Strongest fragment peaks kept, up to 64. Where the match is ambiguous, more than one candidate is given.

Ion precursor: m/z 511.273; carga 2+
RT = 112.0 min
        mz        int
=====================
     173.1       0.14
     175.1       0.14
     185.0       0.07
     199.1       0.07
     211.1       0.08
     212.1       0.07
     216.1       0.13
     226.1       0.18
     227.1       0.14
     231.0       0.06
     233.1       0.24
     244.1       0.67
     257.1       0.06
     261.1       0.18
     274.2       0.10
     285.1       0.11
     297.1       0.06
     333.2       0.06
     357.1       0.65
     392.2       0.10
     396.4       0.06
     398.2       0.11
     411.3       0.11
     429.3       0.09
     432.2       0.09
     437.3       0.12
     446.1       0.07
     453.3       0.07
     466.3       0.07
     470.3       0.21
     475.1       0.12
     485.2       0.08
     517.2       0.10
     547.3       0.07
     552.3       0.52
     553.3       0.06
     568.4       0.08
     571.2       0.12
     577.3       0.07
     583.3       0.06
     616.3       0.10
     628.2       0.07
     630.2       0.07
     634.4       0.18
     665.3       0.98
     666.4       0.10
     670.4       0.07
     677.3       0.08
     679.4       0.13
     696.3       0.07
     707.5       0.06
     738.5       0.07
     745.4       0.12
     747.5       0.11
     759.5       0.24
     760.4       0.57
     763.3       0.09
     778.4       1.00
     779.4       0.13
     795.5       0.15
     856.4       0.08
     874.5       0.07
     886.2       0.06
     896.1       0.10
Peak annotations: 175.1 -> y1, 274.2 -> y2, 437.3 -> y3, 552.3 -> y4, 665.3 -> y5, 333.2 -> y5++, 778.4 -> y6, 244.1 -> b2, 357.1 -> b3, 470.3 -> b4, 257.1 -> y2-NH3, 226.1 -> b2-H2O, 453.3 -> b4-NH3, 216.1 -> a2, 553.3 -> y4 M+1, 666.4 -> y5 M+1, 779.4 -> y6 M+1
Proposed peptide: NEILDYVR
Reliability: 99%
Mods: none
Chemical formula: C45H72N12O15
Monoisotopic mass: 1020.5240 Da
Bond coverage: 6 of 7
Precursor neutral mass: 1020.531 Da

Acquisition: Sample: Leishmania donovani. Deep proteome profiling of Leishmania donovani HU3 promastigotes used for proteogenomic re-annotation of the genome, including new protein-coding genes, N-terminal extensions and post-translational modifications. A single cultured sample was digested by different procedures (S-Trap or in-gel, trypsin or chymotrypsin) and analysed by LC-MS/MS; there are no experimental groups. Recorded for this sample: strain: HU3; material: promastigote cells; time: mid-logarithmic growth phase; medium: RPMI with 10% fetal bovine serum and hemin. The enzyme used for digestion was trypsin. Acquired on LTQ Orbitrap Velos. The fragment scans are low resolution (about ±0.5 m/z).